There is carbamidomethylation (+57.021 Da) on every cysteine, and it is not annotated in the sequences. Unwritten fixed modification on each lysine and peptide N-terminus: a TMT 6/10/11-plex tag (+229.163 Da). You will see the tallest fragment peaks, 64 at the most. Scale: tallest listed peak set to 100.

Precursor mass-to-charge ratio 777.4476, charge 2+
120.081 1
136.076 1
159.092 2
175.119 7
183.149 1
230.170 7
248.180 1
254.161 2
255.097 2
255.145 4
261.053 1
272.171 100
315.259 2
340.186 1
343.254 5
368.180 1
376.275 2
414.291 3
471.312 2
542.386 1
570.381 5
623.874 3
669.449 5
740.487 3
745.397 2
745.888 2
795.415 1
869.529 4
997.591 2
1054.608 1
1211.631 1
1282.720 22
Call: LAGVVAEQGLDPR (prob. 99%)
Molecular formula: C65[13C]4H117N18[15N]O21
Calculated mass: 1552.8776 Da
Share of listed intensity explained: 89%
Bond coverage: 11 of 12
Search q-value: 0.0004
Peak identities: 175.119 [y_1] | 230.170 [tag ion] | 254.161 [y_2-H2O] | 255.145 [y_2-NH3] | 272.171 [y_2] | 315.259 [a_1] | 343.254 [b_1] | 414.291 [b_2] | 471.312 [b_3] | 542.386 [a_4] | 570.381 [b_4] | 669.449 [b_5] | 740.487 [b_6] | 869.529 [b_7] | 997.591 [b_8] | 1054.608 [b_9] | 1211.631 [y_12] | 1282.720 [b_11]

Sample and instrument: Taxon: Oceanidesulfovibrio marinus. Experimental condition: run type: fraction series; strain: CS1; material: cells. Digested with trypsin. Instrument: Q Exactive Plus (fragmentation by HCD).